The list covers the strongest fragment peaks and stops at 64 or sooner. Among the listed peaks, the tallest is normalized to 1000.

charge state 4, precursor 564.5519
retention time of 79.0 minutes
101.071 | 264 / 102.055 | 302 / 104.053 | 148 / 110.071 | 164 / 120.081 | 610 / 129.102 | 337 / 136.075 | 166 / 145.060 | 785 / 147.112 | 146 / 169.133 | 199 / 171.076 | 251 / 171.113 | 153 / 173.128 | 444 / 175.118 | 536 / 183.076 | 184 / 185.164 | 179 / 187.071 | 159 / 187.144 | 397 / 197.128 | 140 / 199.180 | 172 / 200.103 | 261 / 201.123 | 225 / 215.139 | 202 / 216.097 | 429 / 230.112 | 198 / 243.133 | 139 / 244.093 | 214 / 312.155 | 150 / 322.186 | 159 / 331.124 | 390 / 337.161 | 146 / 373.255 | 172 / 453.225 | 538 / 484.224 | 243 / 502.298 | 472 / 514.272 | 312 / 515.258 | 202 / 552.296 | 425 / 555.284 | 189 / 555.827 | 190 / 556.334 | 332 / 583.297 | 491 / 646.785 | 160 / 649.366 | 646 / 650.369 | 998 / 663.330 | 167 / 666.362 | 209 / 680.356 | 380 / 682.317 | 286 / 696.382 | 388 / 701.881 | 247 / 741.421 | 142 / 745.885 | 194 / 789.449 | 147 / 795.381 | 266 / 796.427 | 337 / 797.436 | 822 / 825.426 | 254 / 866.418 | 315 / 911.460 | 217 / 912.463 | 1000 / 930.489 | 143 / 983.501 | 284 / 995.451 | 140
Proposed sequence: AQPVDLTQAAENSVHAVVHIR
Certainty: medium, 80%
Could also be: other [very low, 20%]
Observed mass: 2254.178 Da
Peak labels:
| m/z | ion |
|---|---|
| 175.12 | y1 |
| 666.36 | y12++ |
| 701.88 | y13++ |
| 930.49 | y17++ |
| 200.10 | b2 |
| 183.08 | b2-NH3 |
| 101.07 | Imm-Q |
| 102.06 | Imm-E |
| 110.07 | Imm-H |

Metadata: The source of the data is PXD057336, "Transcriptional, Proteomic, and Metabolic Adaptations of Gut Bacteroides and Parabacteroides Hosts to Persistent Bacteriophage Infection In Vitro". The digest was prepared with trypsin. The peptide ions were fragmented by HCD; the mass spectrometer was Orbitrap Exploris 480.